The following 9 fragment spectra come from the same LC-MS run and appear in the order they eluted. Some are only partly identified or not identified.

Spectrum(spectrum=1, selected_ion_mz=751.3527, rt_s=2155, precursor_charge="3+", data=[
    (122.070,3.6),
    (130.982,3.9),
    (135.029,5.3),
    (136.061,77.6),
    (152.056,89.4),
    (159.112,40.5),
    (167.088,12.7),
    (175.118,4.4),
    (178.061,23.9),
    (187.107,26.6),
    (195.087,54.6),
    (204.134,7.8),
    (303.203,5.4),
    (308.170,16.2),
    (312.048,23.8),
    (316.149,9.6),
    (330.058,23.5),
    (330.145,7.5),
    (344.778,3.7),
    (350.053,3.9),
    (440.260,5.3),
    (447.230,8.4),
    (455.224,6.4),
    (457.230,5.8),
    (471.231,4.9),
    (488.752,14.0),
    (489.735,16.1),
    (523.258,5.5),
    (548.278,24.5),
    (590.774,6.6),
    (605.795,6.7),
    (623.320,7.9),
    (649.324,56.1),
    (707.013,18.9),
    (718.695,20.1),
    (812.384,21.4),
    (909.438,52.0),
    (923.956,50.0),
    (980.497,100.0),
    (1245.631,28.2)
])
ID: GHLSRPEAQSLS(+79.97)PYTTSANR
Estimated probability: 0.70
Close rivals: GHLSRPEAQS(+79.97)LSPYTTSANR 0.25
Neutral mass: 2251.036 Da
Identified fragments under the best match: y18-H3PO4++ 980.497; y6 649.324; b2 195.087; y8 909.438; y17-H3PO4++ 923.956; b12-H3PO4 1245.631; y5 548.278; y7 812.384; precursor-H3PO4+++ 718.695; b3 308.170; y9-H3PO4++ 489.735; b9++ 488.752; y4 447.230; b12-H3PO4++ 623.320; y8++ 455.224; b10-H2O++ 523.258; y1 175.118

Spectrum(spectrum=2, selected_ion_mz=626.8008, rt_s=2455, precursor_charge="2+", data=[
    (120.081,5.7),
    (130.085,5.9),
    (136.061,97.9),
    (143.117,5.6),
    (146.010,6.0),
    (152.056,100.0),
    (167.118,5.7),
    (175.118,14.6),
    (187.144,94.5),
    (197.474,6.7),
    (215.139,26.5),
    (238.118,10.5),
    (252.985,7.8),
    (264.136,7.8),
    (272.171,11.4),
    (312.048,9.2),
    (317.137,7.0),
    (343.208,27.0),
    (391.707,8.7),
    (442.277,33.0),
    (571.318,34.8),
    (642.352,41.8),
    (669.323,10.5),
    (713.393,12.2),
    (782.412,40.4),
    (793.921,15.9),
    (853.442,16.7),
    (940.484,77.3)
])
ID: TLSAS(+79.97)AAEVAPR
Estimated probability: 0.99
Elemental formula: C49H86N15O21P; Neutral mass: 1251.587 Da
Identified fragments: a2 187.144; y10-H3PO4 940.484; y6 642.352; y8-H3PO4 782.412; y5 571.318; y4 442.277; y3 343.208; b2 215.139; y9-H3PO4 853.442; y1 175.118; y7 713.393; y2 272.171; y8-H3PO4++ 391.707

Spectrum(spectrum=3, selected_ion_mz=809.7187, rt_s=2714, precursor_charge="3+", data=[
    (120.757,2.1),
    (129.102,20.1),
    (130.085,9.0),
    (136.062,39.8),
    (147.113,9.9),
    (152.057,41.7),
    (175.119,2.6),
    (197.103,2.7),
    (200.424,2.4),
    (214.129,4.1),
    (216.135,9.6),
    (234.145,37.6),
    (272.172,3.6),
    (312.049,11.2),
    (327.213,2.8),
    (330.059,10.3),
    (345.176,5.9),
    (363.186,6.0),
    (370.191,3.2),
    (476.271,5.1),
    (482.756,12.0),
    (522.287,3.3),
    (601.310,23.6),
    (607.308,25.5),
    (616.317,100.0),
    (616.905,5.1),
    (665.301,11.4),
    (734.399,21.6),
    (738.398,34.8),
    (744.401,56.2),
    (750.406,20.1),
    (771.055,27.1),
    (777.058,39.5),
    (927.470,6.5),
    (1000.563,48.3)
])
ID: GRLPNNSS(+79.97)RPST(+79.97)PTINVLESK
Estimated probability: 0.30
Close rivals: GRLPNNS(+79.97)SRPST(+79.97)PTINVLESK 0.25; GRLPNNSS(+79.97)RPS(+79.97)TPTINVLESK 0.15; GRLPNNS(+79.97)SRPS(+79.97)TPTINVLESK 0.10
Neutral mass: 2426.134 Da
Identified fragments under the best match: y9 1000.563; precursor-H3PO4+++ 777.058; y2 234.145; y1-H2O 129.102; b9-H3PO4++ 482.756; b12-H3PO4++ 665.301; y1 147.113; y2-H2O 216.135; y1-NH3 130.085; y3 363.186; y3-H2O 345.176; y4 476.271; b2 214.129; b7++ 370.191; b3 327.213; b2-NH3 197.103

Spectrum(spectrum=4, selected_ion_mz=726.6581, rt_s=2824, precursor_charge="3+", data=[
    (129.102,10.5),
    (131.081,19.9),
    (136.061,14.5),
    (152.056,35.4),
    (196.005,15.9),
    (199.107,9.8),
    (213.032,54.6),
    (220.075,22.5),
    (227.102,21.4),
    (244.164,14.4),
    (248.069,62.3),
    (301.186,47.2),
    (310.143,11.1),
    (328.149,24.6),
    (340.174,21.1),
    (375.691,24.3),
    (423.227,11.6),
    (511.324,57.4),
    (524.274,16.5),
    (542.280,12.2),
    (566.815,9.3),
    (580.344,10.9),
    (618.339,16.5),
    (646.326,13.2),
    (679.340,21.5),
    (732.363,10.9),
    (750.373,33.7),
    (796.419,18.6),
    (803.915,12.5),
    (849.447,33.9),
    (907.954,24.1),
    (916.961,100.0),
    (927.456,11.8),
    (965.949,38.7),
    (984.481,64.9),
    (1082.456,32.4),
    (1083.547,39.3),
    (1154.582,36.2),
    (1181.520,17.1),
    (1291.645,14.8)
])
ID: SC(+57.02)PETLTHAVGMSES(+79.97)PIGPK
Estimated probability: 0.85
Close rivals: SC(+57.02)PETLTHAVGMS(+79.97)ESPIGPK 0.15
Elemental formula: C88H145N24O34PS2; Neutral mass: 2176.952 Da
Identified fragments under the best match: y18-H3PO4++ 916.961; y10-H3PO4 984.481; b2 248.069; y5 511.324; y3 301.186; y11-H3PO4 1083.547; y18++ 965.949; y12-H3PO4 1154.582; y10 1082.456; int(PET) 328.149; a2 220.075; int(PETLTH) 679.340; int(PE) 227.102; y8-H3PO4 796.419; y11 1181.520; y13-H3PO4 1291.645; y2 244.164; y13-H3PO4++ 646.326; y16-H3PO4++ 803.915; y11-H3PO4++ 542.280; y9-H3PO4 927.456; y6-H3PO4 580.344; y1-H2O 129.102; int(PE-CO) 199.107

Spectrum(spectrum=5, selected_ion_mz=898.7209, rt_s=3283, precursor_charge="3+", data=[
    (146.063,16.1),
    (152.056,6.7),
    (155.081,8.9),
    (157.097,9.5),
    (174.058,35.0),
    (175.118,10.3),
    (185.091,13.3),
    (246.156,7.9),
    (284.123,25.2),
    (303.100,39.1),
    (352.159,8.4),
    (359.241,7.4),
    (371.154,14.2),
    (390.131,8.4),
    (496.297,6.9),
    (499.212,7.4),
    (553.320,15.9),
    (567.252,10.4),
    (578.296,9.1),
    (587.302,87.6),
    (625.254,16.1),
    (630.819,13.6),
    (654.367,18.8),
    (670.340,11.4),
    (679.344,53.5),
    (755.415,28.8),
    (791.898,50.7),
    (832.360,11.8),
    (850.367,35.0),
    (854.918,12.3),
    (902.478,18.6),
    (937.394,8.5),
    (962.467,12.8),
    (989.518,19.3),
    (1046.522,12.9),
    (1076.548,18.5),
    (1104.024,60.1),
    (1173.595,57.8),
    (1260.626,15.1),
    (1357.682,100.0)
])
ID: (+42.01)-MESPGESGAGS(+79.97)PGAPSPSSFTTGHLAR
Estimated probability: 0.98
Elemental formula: C109H169N32O44PS; Neutral mass: 2693.141 Da
Identified fragments: y13 1357.682; y11++ 587.302; y24-H3PO4++ 1104.024; y11 1173.595; y13++ 679.344; y16++ 791.898; b2 303.100; b1 174.058; y7 755.415; int(PGE) 284.123; y9 989.518; y6 654.367; y8 902.478; y10 1076.548; a1 146.063; y5 553.320; y12 1260.626; int(ESPG) 371.154; y12++ 630.819; int(SP) 185.091; y21-H3PO4++ 962.467; y18-H3PO4++ 854.918; y13-H2O++ 670.340; y1 175.118; int(SP-CO) 157.097; y11-H2O++ 578.296; int(PG) 155.081; b3 390.131; y2 246.156; int(PGESGA) 499.212; y3 359.241; y4 496.297

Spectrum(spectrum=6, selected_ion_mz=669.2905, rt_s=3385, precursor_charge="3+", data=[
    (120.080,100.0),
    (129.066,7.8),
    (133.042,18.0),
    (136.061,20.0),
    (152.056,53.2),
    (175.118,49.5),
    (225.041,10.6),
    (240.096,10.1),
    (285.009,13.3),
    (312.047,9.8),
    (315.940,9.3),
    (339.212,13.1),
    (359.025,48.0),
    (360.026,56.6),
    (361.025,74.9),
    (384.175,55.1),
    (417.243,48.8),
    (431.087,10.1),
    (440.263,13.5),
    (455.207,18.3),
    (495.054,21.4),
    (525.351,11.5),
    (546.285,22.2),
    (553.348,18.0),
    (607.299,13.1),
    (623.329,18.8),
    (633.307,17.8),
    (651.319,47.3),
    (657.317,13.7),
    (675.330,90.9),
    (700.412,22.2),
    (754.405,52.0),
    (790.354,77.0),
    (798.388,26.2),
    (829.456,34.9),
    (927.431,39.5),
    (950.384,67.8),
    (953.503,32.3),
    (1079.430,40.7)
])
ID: RLS(+79.97)TIFEEC(+57.02)DEELER
Estimated probability: 0.90
Close rivals: RLST(+79.97)IFEEC(+57.02)DEELER 0.10
Elemental formula: C80H129N22O34PS; Neutral mass: 2004.850 Da
Identified fragments under the best match: F immonium 120.080; y5 675.330; y6 790.354; y7 950.384; y1 175.118; y3 417.243; b5 651.319; y8 1079.430; b7 927.431; b7-H3PO4 829.456; b6 798.388; b6-H3PO4 700.412; y4 546.285; a5 623.329; C(cam) immonium 133.042; b5-H3PO4 553.348; b5-H2O 633.307; y5-H2O 657.317; b4-H3PO4 440.263; b3-H3PO4 339.212

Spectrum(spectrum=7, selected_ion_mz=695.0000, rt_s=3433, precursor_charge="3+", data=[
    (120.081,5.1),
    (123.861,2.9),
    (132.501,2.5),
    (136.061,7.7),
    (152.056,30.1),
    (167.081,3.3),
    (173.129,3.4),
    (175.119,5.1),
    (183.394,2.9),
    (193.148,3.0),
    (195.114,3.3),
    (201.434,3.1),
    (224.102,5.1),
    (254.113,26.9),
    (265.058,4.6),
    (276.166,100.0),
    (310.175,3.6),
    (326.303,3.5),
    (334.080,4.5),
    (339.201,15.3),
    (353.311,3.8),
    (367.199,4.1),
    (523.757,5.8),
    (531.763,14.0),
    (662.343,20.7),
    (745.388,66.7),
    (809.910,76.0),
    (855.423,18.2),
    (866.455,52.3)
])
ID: S(+79.97)PSLESLSRPPSLGFGDTR
Estimated probability: 0.90
Elemental formula: C86H140N25O33P; Neutral mass: 2081.978 Da
Identified fragments: y2 276.166; y15++ 809.910; y14++ 745.388; y16++ 866.455; b3-H3PO4 254.113; precursor-H3PO4+++ 662.343; b17-H3PO4++ 855.423; y1 175.119; F immonium 120.081; b2 265.058; b3-H2O 334.080; b4-H3PO4 367.199; b2-H3PO4 167.081; int(PP) 195.114

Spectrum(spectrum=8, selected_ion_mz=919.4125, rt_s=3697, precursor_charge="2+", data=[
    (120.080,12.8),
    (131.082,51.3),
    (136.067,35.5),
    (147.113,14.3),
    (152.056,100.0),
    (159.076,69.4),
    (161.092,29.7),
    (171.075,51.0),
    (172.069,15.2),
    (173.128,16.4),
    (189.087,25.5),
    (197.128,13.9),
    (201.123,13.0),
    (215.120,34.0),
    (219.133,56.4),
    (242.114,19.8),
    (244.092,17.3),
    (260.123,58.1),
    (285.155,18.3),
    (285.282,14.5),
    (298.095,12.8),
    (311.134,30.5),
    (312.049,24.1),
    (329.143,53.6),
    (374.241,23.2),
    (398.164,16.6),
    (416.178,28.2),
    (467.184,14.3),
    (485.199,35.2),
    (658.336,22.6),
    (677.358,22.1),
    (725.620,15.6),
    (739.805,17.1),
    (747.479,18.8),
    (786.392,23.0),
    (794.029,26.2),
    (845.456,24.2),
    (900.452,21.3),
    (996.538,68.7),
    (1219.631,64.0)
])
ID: SATSSSPGS(+79.97)PLHSLETSL
Estimated probability: 0.90
Elemental formula: C73H121N20O33P; Neutral mass: 1836.810 Da
Identified fragments: b2 159.076; y9 996.538; y12-H3PO4 1219.631; b3 260.123; y2 219.133; b4-H2O 329.143; a2 131.082; int(TS-H2O) 171.075; int(TS-CO) 161.092; b5-H2O 416.178; int(TS) 189.087; y7 786.392; int(PLHSLE) 677.358; b3-H2O 242.114; y2-H2O 201.123

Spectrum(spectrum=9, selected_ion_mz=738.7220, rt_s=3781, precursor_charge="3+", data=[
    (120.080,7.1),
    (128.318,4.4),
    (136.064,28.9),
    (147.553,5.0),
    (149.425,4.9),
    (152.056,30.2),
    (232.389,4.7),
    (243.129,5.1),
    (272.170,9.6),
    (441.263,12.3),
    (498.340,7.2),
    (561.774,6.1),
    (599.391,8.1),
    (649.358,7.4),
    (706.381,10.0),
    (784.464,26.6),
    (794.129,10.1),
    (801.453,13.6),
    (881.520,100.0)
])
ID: LGAQT(+79.97)PVGVSTLEPGQTLLPR
Estimated probability: 0.75
Close rivals: LGAQTPVGVS(+79.97)TLEPGQTLLPR 0.05; LGAQTPVGVST(+79.97)LEPGQTLLPR 0.05
Neutral mass: 2213.144 Da
Identified fragments under the best match: y8 881.520; y7 784.464; y8++ 441.263; b8-H3PO4 706.381; y2 272.170; y5 599.391; b7-H3PO4 649.358; y4 498.340

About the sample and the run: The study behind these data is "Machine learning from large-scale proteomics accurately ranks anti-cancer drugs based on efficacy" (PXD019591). Sample source (organism): Homo sapiens. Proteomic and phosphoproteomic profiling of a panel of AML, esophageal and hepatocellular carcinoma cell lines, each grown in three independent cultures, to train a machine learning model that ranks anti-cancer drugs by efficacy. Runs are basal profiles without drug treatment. The sample: material: cancer cell line. The peptides come from proteins digested with trypsin. The instrument was Q Exactive Plus.